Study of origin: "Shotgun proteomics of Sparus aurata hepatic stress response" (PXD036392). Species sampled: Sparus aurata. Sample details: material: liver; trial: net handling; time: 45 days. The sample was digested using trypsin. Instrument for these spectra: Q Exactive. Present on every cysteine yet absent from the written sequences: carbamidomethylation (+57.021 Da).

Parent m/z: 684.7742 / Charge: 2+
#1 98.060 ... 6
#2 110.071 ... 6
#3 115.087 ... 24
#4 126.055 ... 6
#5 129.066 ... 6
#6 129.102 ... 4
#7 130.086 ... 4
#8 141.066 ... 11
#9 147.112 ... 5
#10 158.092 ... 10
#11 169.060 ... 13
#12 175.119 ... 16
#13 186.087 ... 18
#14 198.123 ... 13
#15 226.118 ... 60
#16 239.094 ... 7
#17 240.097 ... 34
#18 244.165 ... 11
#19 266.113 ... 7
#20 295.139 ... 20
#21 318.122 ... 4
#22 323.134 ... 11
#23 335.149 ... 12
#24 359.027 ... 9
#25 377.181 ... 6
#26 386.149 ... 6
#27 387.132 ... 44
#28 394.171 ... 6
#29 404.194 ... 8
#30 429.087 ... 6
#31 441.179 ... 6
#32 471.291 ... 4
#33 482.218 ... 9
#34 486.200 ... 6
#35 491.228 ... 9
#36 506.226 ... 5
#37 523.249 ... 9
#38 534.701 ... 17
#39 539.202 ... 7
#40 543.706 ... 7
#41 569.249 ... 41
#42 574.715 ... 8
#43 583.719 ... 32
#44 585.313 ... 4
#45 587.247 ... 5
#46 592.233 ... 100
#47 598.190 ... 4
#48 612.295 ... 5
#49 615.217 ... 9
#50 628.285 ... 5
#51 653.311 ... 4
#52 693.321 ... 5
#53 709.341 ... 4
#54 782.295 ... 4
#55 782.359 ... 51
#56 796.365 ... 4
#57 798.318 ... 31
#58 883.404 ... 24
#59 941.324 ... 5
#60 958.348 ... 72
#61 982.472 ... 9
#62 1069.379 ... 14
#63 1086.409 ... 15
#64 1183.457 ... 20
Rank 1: ANPQCNDSFCR, probability 0.99
Elemental formula: C53H81N19O20S2
Error: -0.6 ppm
Cleavages seen: 8 of 10
Source protein: Ubiquitin-like modifier-activating enzyme 5 (UBA5, A0A671VZY5)
Residues: 300-310
Taxon: Sparus aurata
Interpreted peaks: 158.092 a(2); 169.060 b(2)-17; 175.119 y(1); 186.087 b(2); 198.123 internal PQ-28; 226.118 internal PQ; 266.113 b(3)-17; 318.122 y(2)-17; 335.149 y(2); 386.149 internal PQC; 394.171 b(4)-17; 482.218 y(3); 534.701 y(8)-18^2+; 543.706 y(8)^2+; 569.249 y(4); 583.719 y(9)-17^2+; 592.233 y(9)^2+; 615.217 internal PQCND; 798.318 y(6); 941.324 y(7)-17; 958.348 y(7); 1069.379 y(8)-17; 1086.409 y(8); 1183.457 y(9)